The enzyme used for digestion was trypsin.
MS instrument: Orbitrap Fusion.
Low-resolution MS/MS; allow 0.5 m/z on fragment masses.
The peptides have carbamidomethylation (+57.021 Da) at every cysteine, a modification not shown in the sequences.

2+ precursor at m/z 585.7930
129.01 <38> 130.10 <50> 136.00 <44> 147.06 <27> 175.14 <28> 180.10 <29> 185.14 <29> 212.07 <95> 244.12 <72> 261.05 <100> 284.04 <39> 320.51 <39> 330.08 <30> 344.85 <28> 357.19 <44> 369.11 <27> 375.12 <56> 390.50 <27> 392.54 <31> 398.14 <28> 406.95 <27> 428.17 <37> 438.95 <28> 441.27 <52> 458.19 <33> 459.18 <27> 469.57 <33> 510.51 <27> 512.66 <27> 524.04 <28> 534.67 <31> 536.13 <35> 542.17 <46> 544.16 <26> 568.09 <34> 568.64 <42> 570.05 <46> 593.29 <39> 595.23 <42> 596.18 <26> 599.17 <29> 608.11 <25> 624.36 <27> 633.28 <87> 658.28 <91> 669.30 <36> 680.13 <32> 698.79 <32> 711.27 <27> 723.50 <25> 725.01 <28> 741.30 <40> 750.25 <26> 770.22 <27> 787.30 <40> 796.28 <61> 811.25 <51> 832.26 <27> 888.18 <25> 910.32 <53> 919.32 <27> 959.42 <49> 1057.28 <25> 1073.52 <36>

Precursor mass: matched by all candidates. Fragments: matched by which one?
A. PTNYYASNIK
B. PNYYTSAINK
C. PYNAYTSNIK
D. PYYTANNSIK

B, PNYYTSAINK. Per candidate, the matched b and y ions number 2 for A, 9 for B, 7 for C and 5 for D.

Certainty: 99%
Matched peaks: y1-H2O = 129.01; imm(Y) = 136.00; y1 = 147.06; b2 = 212.07; y2 = 261.05; b3-H2O or y3-NH3 = 357.19; b3 = 375.12; y6 = 633.28; y7 = 796.28; b8 = 910.32; y8 = 959.42; y9 = 1073.52